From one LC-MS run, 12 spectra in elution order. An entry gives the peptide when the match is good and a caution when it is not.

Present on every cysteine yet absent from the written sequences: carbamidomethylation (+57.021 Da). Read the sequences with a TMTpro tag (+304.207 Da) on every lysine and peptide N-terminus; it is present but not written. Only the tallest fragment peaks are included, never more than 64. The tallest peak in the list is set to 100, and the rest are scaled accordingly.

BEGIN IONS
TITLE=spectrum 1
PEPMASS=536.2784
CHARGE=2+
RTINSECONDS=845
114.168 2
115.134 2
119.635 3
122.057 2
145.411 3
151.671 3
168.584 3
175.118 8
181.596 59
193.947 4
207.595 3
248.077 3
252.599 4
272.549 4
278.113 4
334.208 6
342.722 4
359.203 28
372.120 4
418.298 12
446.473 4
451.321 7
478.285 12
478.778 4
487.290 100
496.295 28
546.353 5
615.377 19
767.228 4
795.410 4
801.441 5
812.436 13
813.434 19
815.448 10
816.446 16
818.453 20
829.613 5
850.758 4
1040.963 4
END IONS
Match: no confident match

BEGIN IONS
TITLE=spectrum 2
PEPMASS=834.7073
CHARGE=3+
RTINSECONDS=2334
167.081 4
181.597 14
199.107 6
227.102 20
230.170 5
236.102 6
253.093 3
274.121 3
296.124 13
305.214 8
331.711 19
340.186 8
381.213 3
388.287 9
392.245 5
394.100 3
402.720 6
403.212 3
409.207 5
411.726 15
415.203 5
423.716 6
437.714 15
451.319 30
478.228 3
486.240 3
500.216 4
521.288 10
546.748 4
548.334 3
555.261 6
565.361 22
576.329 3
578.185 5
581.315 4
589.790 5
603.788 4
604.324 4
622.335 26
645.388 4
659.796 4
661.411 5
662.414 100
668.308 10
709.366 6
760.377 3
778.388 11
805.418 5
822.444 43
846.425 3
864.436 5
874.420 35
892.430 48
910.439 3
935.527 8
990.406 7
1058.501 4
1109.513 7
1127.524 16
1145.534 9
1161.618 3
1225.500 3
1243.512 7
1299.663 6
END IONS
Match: SETSS[Phospho]NPSS[Phospho]PEICPNK (fair); else SETSS[Phospho]NPS[Phospho]SPEICPNK (speculative); else SETSSNPS[Phospho]S[Phospho]PEICPNK (speculative)
From protein: Rap1 GTPase-activating protein 2 (Rap1gap2, Q5SVL6)
Organism: Mus musculus
Assignments under the best match:
* 451.319 = y1
* 565.361 = y2
* 662.414 = y3
* 331.711 = y3++
* 822.444 = y4
* 411.726 = y4++
* 935.527 = y5
* 1161.618 = y7
* 581.315 = y7++
* 392.245 = b1
* 521.288 = b2
* 622.335 = b3
* 709.366 = b4
* 990.406 = b6
* 548.334 = y2-NH3
* 645.388 = y3-NH3
* 805.418 = y4-NH3
* 403.212 = y4-NH3++
* 604.324 = b3-H2O
* 778.388 = b5-H3PO4
* 892.430 = b6-H3PO4
* 1243.512 = b9-H3PO4
* 199.107 = internal PE-CO
* 227.102 = internal PE
* 274.121 = internal IC
* 340.186 = internal PEI
* 394.100 = internal S[Phospho]PE
* 500.216 = internal PEIC
* 578.185 = internal PSS[Phospho]PE
* 305.214 = whole tag

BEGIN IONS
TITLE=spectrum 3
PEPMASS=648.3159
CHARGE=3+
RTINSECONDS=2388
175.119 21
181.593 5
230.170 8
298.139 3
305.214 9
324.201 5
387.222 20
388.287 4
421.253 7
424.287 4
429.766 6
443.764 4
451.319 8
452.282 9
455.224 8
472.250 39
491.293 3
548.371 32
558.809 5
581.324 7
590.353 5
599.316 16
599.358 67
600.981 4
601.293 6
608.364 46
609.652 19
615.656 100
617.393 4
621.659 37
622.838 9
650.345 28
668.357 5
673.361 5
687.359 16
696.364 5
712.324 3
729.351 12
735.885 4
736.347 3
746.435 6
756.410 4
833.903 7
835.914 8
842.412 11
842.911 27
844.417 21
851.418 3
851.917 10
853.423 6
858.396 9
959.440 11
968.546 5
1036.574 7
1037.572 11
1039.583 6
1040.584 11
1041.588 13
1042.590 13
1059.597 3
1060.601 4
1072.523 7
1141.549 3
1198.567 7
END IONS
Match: WRGS[Phospho]LTEQEPAER (firm)
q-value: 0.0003
From protein: Protein phosphatase 1 regulatory subunit 12B (Ppp1r12b, Q8BG95)
Organism: Mus musculus
Residues the ladder does not order: G3-S4, P10-E12
Assignments:
* 175.119 = y1
* 472.250 = y4
* 601.293 = y5
* 729.351 = y6
* 858.396 = y7
* 959.440 = y8
* 1072.523 = y9
* 491.293 = b1
* 324.201 = b2++
* 736.347 = b9++
* 455.224 = y4-NH3
* 712.324 = y6-NH3
* 1141.549 = y10-H3PO4
* 1198.567 = y11-H3PO4
* 387.222 = b4-H3PO4++
* 443.764 = b5-H3PO4++
* 558.809 = b7-H3PO4++
* 622.838 = b8-H3PO4++
* 687.359 = b9-H3PO4++
* 735.885 = b10-H3PO4++
* 615.656 = precursor-H3PO4+++
* 298.139 = internal EPA
* 305.214 = whole tag

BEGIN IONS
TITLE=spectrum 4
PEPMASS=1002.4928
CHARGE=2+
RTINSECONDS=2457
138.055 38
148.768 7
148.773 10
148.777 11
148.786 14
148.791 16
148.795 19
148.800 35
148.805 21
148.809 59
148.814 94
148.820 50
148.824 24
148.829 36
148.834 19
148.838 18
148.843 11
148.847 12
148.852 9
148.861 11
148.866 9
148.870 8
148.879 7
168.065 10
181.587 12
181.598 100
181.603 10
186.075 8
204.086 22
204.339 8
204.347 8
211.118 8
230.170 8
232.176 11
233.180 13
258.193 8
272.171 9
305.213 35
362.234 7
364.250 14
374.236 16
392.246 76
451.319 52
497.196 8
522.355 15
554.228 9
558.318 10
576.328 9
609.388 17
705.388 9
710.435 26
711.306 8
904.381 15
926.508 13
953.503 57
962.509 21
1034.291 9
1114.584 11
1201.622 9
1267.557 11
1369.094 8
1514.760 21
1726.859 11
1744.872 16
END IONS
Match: SPS[Phospho]FSSTSETSAK (tentative); else SPSFS[Phospho]STSETSAK (tentative)
From protein: Trafficking protein particle complex subunit 12 (Trappc12, Q8K2L8)
Organism: Mus musculus
Assignments under the best match:
* 451.319 = y1
* 522.355 = y2
* 609.388 = y3
* 710.435 = y4
* 926.508 = y6
* 1114.584 = y8
* 1201.622 = y9
* 392.246 = b1
* 1514.760 = y12-H3PO4
* 558.318 = b3-H3PO4
* 705.388 = b4-H3PO4
* 364.250 = a1
* 953.503 = precursor-H3PO4++
* 305.213 = whole tag

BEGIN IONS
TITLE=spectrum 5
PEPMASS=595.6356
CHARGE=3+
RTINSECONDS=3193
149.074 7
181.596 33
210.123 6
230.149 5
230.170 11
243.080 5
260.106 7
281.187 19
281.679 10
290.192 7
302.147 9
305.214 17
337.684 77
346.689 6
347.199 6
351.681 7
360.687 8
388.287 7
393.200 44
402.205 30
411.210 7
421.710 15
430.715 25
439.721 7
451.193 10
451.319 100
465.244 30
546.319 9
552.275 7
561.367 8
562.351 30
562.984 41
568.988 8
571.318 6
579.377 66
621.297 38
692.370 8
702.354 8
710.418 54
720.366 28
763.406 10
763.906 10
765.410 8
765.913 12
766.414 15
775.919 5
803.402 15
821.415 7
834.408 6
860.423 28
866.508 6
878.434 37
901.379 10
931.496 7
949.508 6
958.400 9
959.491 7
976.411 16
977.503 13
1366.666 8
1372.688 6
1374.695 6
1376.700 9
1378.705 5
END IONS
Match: CSS[Phospho]VTGVMQK (good)
From protein: TBC1 domain family member 4 (Tbc1d4, Q8BYJ6)
Organism: Mus musculus
Residues the ladder does not order: S3-T5
Assignments:
* 451.319 = y1
* 579.377 = y2
* 290.192 = y2++
* 710.418 = y3
* 866.508 = y5
* 465.244 = b1
* 552.275 = b2
* 976.411 = b6
* 561.367 = y2-H2O
* 562.351 = y2-NH3
* 281.679 = y2-NH3++
* 347.199 = y3-NH3++
* 621.297 = b3-H3PO4
* 720.366 = b4-H3PO4
* 821.415 = b5-H3PO4
* 901.379 = b5-H2O
* 878.434 = b6-H3PO4
* 958.400 = b6-H2O
* 977.503 = b7-H3PO4
* 260.106 = internal MQ
* 305.214 = whole tag

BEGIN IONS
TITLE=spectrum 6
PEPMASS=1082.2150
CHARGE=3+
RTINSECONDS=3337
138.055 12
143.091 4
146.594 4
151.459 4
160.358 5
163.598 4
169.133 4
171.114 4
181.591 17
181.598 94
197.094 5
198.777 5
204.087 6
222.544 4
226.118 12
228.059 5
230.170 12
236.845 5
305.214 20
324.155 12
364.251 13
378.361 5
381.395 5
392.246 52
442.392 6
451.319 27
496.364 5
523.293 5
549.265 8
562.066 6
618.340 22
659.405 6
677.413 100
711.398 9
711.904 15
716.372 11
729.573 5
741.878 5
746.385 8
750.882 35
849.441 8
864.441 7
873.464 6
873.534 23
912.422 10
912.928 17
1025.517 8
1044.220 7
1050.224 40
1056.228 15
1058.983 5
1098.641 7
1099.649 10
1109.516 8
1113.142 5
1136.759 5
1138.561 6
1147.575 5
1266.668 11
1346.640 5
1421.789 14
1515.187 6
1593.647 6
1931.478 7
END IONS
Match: SPEPSAVTSRDS[Phospho]PQPPEPQPVPEK (good)
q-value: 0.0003
From protein: Striated muscle-specific serine/threonine-protein kinase (Speg, Q62407)
Organism: Mus musculus
Residues the ladder does not order: P2-E3, P4-A6, V7-D11, S12-Q14, P15-E17, P18-Q19, P20-V21, P22-E23
Assignments:
* 451.319 = y1
* 677.413 = y3
* 873.534 = y5
* 1098.641 = y7
* 1421.789 = y10
* 711.398 = y10++
* 392.246 = b1
* 618.340 = b3
* 873.464 = b6
* 716.372 = b11++
* 912.422 = b14++
* 659.405 = y3-H2O
* 750.882 = b12-H3PO4++
* 364.251 = a1
* 171.114 = internal AV
* 226.118 = internal PQ
* 324.155 = internal PEP
* 549.265 = internal PQPPE
* 305.214 = whole tag
* 711.904 = y10++ isotope
* 912.928 = b14++ isotope

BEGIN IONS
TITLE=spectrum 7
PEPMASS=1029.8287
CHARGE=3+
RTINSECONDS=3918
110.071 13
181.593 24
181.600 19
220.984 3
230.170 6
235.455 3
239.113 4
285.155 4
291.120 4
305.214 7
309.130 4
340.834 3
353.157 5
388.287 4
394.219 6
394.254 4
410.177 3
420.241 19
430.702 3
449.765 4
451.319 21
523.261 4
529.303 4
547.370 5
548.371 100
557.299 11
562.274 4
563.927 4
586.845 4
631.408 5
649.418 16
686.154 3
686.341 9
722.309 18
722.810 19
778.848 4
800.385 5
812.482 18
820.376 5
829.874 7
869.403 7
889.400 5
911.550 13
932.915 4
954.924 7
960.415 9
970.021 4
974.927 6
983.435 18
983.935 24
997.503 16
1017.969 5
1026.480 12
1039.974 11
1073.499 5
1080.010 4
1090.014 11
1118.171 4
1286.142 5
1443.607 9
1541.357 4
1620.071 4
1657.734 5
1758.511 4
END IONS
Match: DHENCIS[Phospho]GEDITHNGIVYTPK (firm)
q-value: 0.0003
From protein: Pregnancy zone protein (Pzp, Q61838)
Organism: Mus musculus
Residues the ladder does not order: S7-I16
Assignments:
* 451.319 = y1
* 548.371 = y2
* 649.418 = y3
* 812.482 = y4
* 911.550 = y5
* 420.241 = b1
* 557.299 = b2
* 686.341 = b3
* 800.385 = b4
* 960.415 = b5
* 1073.499 = b6
* 631.408 = y3-H2O
* 1443.607 = b10-H3PO4
* 722.309 = b10-H3PO4++
* 778.848 = b11-H3PO4++
* 1657.734 = b12-H3PO4
* 954.924 = b14-H3PO4++
* 983.435 = b15-H3PO4++
* 1039.974 = b16-H3PO4++
* 529.303 = a2
* 239.113 = internal TH
* 285.155 = internal NGI
* 309.130 = internal HNG
* 353.157 = internal THN
* 410.177 = internal THNG
* 110.071 = immonium H
* 305.214 = whole tag
* 722.810 = b10-H3PO4++ isotope
* 983.935 = b15-H3PO4++ isotope

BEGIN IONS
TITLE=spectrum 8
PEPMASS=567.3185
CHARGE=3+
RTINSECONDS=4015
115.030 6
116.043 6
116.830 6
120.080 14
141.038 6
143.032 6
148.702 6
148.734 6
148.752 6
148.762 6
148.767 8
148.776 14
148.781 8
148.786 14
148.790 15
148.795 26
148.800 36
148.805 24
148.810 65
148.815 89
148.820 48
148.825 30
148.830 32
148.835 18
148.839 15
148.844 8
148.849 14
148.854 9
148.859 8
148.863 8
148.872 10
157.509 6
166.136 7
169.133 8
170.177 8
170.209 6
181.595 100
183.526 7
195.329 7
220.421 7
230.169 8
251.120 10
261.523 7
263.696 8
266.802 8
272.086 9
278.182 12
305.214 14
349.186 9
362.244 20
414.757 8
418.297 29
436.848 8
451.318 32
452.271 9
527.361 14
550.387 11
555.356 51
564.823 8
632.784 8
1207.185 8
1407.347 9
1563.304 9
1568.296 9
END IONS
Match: not identified

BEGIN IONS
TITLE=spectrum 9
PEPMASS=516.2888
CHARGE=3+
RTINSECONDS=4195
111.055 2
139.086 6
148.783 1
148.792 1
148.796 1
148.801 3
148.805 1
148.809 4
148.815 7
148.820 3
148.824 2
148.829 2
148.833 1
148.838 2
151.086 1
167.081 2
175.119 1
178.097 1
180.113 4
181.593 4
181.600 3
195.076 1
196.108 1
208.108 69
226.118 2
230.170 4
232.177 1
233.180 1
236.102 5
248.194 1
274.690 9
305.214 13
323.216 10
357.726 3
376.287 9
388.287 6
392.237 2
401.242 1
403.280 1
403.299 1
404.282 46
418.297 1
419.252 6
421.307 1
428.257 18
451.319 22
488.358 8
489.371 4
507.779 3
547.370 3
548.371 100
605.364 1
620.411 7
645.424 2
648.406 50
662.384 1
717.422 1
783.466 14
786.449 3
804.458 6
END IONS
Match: VLMSS[Phospho]PPK (good)
From protein: Nascent polypeptide-associated complex subunit alpha, muscle-specific form (Naca, P70670)
Organism: Mus musculus
Residues the ladder does not order: L2-M3, S4-S5
Assignments:
* 451.319 = y1
* 548.371 = y2
* 274.690 = y2++
* 645.424 = y3
* 323.216 = y3++
* 404.282 = b1
* 648.406 = b3
* 357.726 = y4-H3PO4++
* 401.242 = y5-H3PO4++
* 717.422 = b4-H2O
* 804.458 = b5-H3PO4
* 376.287 = a1
* 489.371 = a2
* 620.411 = a3
* 305.214 = whole tag

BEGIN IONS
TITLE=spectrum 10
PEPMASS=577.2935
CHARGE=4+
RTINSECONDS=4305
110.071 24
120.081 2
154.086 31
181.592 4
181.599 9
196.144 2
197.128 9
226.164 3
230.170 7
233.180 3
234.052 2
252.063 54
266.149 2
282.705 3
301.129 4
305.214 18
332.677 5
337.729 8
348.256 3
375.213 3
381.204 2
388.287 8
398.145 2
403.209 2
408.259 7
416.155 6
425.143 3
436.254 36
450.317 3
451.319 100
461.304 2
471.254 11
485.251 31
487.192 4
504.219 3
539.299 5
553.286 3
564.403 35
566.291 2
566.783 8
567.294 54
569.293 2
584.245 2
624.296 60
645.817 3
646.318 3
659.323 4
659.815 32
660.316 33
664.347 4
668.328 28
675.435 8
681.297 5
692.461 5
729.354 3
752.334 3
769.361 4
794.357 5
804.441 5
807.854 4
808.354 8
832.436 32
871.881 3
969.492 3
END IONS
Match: none found

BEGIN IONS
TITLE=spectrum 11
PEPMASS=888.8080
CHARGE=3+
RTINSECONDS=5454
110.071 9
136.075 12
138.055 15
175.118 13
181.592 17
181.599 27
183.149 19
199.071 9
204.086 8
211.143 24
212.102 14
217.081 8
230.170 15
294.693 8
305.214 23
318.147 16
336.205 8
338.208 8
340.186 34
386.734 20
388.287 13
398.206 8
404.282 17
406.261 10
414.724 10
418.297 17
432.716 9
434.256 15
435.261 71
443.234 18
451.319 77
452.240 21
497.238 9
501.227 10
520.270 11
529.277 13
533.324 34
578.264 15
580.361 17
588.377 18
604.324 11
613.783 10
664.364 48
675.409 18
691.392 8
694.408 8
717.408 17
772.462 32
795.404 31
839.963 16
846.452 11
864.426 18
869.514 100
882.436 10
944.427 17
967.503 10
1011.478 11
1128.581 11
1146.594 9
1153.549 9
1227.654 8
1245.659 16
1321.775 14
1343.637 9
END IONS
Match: ETS[Phospho]LEGATAVPLEIPPSHK (fair); else ET[Phospho]SLEGATAVPLEIPPSHK (speculative)
From protein: Nascent polypeptide-associated complex subunit alpha, muscle-specific form (Naca, P70670)
Organism: Mus musculus
Assignments under the best match:
* 451.319 = y1
* 588.377 = y2
* 294.693 = y2++
* 675.409 = y3
* 338.208 = y3++
* 772.462 = y4
* 386.734 = y4++
* 869.514 = y5
* 435.261 = y5++
* 1321.775 = y9
* 434.256 = b1
* 944.427 = b5
* 1343.637 = b10
* 604.324 = b3-H3PO4
* 717.408 = b4-H3PO4
* 846.452 = b5-H3PO4
* 1146.594 = b9-H3PO4
* 1245.659 = b10-H3PO4
* 406.261 = a1
* 183.149 = internal PL-CO
* 211.143 = internal PL
* 340.186 = internal PLE
* 110.071 = immonium H
* 305.214 = whole tag

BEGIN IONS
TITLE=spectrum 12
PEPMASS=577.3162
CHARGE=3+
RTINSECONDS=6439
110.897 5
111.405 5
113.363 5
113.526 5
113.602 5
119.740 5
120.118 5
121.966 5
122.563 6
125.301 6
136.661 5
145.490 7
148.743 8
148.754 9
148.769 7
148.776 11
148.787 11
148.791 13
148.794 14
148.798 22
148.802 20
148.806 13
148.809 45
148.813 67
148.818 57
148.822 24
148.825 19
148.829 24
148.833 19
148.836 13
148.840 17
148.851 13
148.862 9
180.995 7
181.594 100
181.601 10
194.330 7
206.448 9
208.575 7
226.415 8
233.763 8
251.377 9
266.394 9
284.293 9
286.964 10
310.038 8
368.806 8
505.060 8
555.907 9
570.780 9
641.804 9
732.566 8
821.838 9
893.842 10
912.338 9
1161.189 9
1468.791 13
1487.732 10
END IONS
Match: unidentified

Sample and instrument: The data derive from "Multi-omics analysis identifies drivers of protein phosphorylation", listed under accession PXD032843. The origin of the sample is Mus musculus. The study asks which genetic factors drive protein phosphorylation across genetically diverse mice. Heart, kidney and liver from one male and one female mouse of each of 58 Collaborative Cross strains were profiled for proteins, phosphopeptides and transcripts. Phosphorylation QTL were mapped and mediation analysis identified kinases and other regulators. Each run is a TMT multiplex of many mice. Urea lysis, reduction/alkylation, Lys-C/trypsin digestion, TMT16plex (heart, kidney) or TMT11plex (liver) labelling with pooled reference channel, Fe-NTA phosphopeptide enrichment; nanoLC on Orbitrap Eclipse/Lumos, SPS-MS3, FAIMS. The sample: strain: Collaborative Cross strains (mixed in multiplex); material: heart; treatment: fasted 6 hours; extract: Fe-NTA phosphopeptide enrichment; multiplexed samples: male and female mice of 58 Collaborative Cross strains plus pooled reference. The proteins were cleaved with trypsin. Which fragmentation method? HCD.